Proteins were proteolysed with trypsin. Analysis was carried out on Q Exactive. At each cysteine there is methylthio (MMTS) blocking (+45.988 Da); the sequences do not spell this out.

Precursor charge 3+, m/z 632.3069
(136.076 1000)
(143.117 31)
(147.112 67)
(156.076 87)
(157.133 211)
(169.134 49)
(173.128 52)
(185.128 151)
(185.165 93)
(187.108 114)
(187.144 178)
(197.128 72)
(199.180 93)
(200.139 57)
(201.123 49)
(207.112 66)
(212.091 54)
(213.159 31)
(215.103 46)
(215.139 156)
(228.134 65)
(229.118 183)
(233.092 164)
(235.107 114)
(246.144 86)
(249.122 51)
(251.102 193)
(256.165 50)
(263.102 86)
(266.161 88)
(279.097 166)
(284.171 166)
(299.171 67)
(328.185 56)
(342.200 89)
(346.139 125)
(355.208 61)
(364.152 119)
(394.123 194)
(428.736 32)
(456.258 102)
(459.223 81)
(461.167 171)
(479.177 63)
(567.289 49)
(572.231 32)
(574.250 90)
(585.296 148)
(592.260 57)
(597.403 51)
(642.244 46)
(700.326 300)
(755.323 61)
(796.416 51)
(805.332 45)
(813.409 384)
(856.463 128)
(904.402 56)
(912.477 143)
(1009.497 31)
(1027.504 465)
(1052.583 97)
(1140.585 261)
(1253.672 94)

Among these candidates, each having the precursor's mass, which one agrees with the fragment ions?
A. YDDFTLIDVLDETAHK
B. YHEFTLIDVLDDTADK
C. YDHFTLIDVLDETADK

A - YDDFTLIDVLDETAHK.

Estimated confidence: high
Identified fragments: 147.11 (y1 +K); 284.17 (y2 +H); 355.21 (y3 +A); 456.26 (y4 +T); 585.30 (y5 +E); 700.33 (y6 +D); 813.41 (y7 +L); 912.48 (y8 +V); 1027.50 (y9 +D); 1140.59 (y10 +I); 1253.67 (y11 +L); 279.10 (b2 +YD); 394.12 (b3 +D); 642.24 (b5 +FT); 755.32 (b6 +L); 266.16 (y2-H2O); 567.29 (y5-H2O); 1009.50 (y9-H2O); 251.10 (a2); 185.17 (int. VL-CO); 187.11 (int. DV-CO); 187.14 (int. TL-CO); 197.13 (int. TL-H2O); 201.12 (int. ID-CO); 213.16 (int. VL); 215.10 (int. DV); 215.14 (int. TL); 229.12 (int. ID); 235.11 (int. DF-CO); 249.12 (int. FT); 263.10 (int. DF); 328.19 (int. IDV); 342.20 (int. LID); 346.14 (int. DFT-H2O); 364.15 (int. DFT); 479.18 (int. DDFT); 136.08 (imm(Y))